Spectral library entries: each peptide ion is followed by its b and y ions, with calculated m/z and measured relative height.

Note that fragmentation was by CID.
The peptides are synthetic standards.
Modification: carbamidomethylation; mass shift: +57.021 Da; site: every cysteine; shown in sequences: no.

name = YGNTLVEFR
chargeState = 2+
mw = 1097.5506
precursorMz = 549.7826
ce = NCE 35
mz:175.119, abundance:0.050, assignment:y1+;
mz:221.092, abundance:0.050, assignment:b2+;
mz:322.187, abundance:0.460, assignment:y2+;
mz:335.135, abundance:0.070, assignment:b3+;
mz:436.183, abundance:0.130, assignment:b4+;
mz:439.740, abundance:0.040, assignment:y7++;
mz:451.230, abundance:0.330, assignment:y3+;
mz:468.251, abundance:1.000, assignment:y8++;
mz:648.335, abundance:0.060, assignment:b6+;
mz:663.382, abundance:0.350, assignment:y5+;
mz:764.430, abundance:0.120, assignment:y6+;
mz:777.378, abundance:0.030, assignment:b7+;
mz:878.473, abundance:0.090, assignment:y7+;
mz:924.446, abundance:0.010, assignment:b8+;
mz:935.495, abundance:0.050, assignment:y8+

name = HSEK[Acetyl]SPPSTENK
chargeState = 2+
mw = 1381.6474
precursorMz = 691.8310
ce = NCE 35
mz:225.098, abundance:0.130, assignment:b2+;
mz:261.156, abundance:0.120, assignment:y2+;
mz:338.169, abundance:0.010, assignment:y6++;
mz:354.141, abundance:0.050, assignment:b3+;
mz:354.669, abundance:0.030, assignment:b6++;
mz:390.198, abundance:0.040, assignment:y3+;
mz:403.196, abundance:0.020, assignment:b7++;
mz:430.211, abundance:0.010, assignment:y8++;
mz:491.246, abundance:0.060, assignment:y4+;
mz:515.264, abundance:0.050, assignment:y9++;
mz:524.246, abundance:0.200, assignment:b4+;
mz:561.757, abundance:0.030, assignment:b10++;
mz:578.278, abundance:0.050, assignment:y5+;
mz:579.786, abundance:0.010, assignment:y10++;
mz:611.278, abundance:0.580, assignment:b5+;
mz:618.778, abundance:0.110, assignment:b11++;
mz:623.302, abundance:0.090, assignment:y11++;
mz:675.331, abundance:0.200, assignment:y6+;
mz:708.331, abundance:0.060, assignment:b6+;
mz:772.384, abundance:1.000, assignment:y7+;
mz:805.384, abundance:0.020, assignment:b7+;
mz:859.416, abundance:0.390, assignment:y8+;
mz:892.416, abundance:0.040, assignment:b8+;
mz:993.464, abundance:0.060, assignment:b9+;
mz:1029.521, abundance:0.150, assignment:y9+;
mz:1122.506, abundance:0.270, assignment:b10+;
mz:1158.564, abundance:0.380, assignment:y10+;
mz:1236.549, abundance:0.070, assignment:b11+;
mz:1245.596, abundance:0.210, assignment:y11+

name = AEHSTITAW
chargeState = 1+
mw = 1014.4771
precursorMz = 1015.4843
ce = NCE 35
mz:338.146, abundance:0.040, assignment:b3+;
mz:425.178, abundance:0.050, assignment:b4+;
mz:490.266, abundance:0.070, assignment:y4+;
mz:526.226, abundance:0.080, assignment:b5+;
mz:591.314, abundance:0.020, assignment:y5+;
mz:639.310, abundance:0.450, assignment:b6+;
mz:678.346, abundance:0.020, assignment:y6+;
mz:740.357, abundance:0.240, assignment:b7+;
mz:811.394, abundance:1.000, assignment:b8+;
mz:815.405, abundance:0.160, assignment:y7+

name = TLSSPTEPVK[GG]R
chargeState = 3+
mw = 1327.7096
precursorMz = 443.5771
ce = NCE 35
mz:215.139, abundance:0.160, assignment:b2+;
mz:307.193, abundance:0.280, assignment:y4++;
mz:371.714, abundance:0.010, assignment:y5++;
mz:417.257, abundance:0.040, assignment:y2+;
mz:470.764, abundance:0.190, assignment:y7++;
mz:514.280, abundance:0.030, assignment:y8++;
mz:557.796, abundance:1.000, assignment:y9++;
mz:587.304, abundance:0.010, assignment:b6+;
mz:613.378, abundance:0.130, assignment:y4+;
mz:614.338, abundance:0.050, assignment:y10++;
mz:716.346, abundance:0.010, assignment:b7+

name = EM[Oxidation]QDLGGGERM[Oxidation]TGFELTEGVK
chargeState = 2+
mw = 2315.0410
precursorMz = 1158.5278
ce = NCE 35
mz:533.293, abundance:0.077, assignment:y5+;
mz:646.377, abundance:0.154, assignment:y6+;
mz:775.420, abundance:0.077, assignment:y7+;
mz:842.404, abundance:0.077, assignment:y16++;
mz:898.946, abundance:1.000, assignment:y17++;
mz:979.509, abundance:0.154, assignment:y9+;
mz:1085.475, abundance:0.692, assignment:b20++;
mz:1383.694, abundance:0.077, assignment:y12+

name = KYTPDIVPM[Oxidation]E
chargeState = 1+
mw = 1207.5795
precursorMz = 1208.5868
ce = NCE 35
mz:392.149, abundance:0.080, assignment:y3+;
mz:393.213, abundance:0.020, assignment:b3+;
mz:605.293, abundance:0.100, assignment:b5+;
mz:718.377, abundance:0.090, assignment:b6+;
mz:816.381, abundance:0.080, assignment:y7+;
mz:817.445, abundance:1.000, assignment:b7+;
mz:914.498, abundance:0.010, assignment:b8+;
mz:917.428, abundance:0.030, assignment:y8+;
mz:1061.534, abundance:0.050, assignment:b9+;
mz:1080.492, abundance:0.020, assignment:y9+